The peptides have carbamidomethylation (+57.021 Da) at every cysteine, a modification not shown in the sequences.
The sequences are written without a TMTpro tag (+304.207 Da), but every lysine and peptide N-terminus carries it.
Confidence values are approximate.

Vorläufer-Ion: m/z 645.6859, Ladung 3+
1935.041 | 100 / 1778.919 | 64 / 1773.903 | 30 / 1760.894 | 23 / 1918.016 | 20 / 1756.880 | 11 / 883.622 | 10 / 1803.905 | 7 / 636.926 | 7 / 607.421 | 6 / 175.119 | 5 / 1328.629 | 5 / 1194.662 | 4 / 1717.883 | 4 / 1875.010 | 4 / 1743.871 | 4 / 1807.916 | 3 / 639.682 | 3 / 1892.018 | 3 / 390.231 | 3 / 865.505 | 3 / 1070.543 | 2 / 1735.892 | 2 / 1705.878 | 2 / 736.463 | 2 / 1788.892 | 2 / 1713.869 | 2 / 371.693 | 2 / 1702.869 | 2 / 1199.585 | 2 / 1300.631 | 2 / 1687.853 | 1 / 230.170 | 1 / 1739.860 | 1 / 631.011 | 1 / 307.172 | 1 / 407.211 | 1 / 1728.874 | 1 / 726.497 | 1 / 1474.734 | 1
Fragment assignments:
mz,ion
1935.041,precursor
607.421,y2
175.119,y1
1328.629,b8
639.682,precursor-H2O³⁺
865.505,y4
1070.543,b6
736.463,y3
1199.585,b7
1300.631,a8
1474.734,y9
Match: REYTSEEEKR (confidence 90%)
Mods: only the fixed ones | Formula: C70[13C]14H137N19[15N]4O28 | Precursor error: +0.2 ppm | Intensity explained: 37% | Protein match: Titin (TTN, A0A9F5I8Y1) | Protein positions: 31187-31196 | Protein's organism: Python bivittatus | Measured neutral mass: 1934.036 Da

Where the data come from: Source organism: Python bivittatus. Conditions of this sample: material: heart ventricle tissue; mixed: pooled feeding timepoints (TMT multiplex). The proteins underwent trypsin digestion. The mass spectrometer used for acquisition was Q Exactive HF-X. Note that fragments of known charge are reported as if singly charged.